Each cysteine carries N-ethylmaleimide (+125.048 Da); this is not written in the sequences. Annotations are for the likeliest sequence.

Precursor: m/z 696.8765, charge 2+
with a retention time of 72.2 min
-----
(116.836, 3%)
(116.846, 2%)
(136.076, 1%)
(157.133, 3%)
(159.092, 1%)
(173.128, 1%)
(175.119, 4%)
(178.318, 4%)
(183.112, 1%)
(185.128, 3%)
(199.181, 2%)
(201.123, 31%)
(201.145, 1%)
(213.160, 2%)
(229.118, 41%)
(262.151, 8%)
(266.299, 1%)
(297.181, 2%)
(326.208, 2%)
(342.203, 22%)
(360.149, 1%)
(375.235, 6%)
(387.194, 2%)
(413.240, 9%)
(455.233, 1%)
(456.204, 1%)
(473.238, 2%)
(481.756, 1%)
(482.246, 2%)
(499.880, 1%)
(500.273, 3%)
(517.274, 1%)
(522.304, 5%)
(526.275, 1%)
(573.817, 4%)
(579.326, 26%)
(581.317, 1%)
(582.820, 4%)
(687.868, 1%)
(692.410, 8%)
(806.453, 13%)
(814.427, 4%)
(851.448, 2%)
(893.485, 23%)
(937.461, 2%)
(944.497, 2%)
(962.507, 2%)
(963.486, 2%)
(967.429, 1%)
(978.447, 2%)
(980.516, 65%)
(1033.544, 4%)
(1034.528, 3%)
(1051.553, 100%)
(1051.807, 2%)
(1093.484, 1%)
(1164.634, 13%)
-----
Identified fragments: 157.133 (IA-CO internal) | 175.119 (y1) | 185.128 (IA internal) | 201.123 (a2) | 229.118 (b2) | 262.151 (y2) | 342.203 (b3) | 360.149 (ASSN internal) | 375.235 (y3) | 413.240 (b4) | 481.756 (y9-H2O++) | 482.246 (y9-NH3++) | 500.273 (b5) | 517.274 (y10-H2O++) | 522.304 (y4) | 526.275 (y10++) | 573.817 (y11-H2O++) | 579.326 (y5) | 582.820 (y11++) | 687.868 (precursor-H2O++) | 692.410 (y6) | 806.453 (y7) | 814.427 (b8) | 893.485 (y8) | 962.507 (y9-H2O) | 963.486 (y9-NH3) | 980.516 (y9) | 1033.544 (y10-H2O) | 1034.528 (y10-NH3) | 1051.553 (y10) | 1164.634 (y11)
Best candidate: DLIASSNIGFISR (confidence 0.99)
Modified residues: none | Molecular formula: C61H101N17O20 | Precursor mass error: -1.7 ppm | Share of listed intensity explained: 91% | Bonds covered: 11 of 12 | Measured neutral mass: 1391.738 Da | Residues whose order the peaks leave open: D1-L2

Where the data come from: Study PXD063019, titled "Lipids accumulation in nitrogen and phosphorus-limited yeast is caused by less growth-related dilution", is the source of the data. The study covers Yarrowia lipolytica and Rhodotorula toruloides. The sample: strain: IFO0880; material: cells; method: label-free data-dependent acquisition, Orbitrap Fusion Lumos. Proteins were subjected to digestion with trypsin. The spectra were recorded with HCD fragmentation.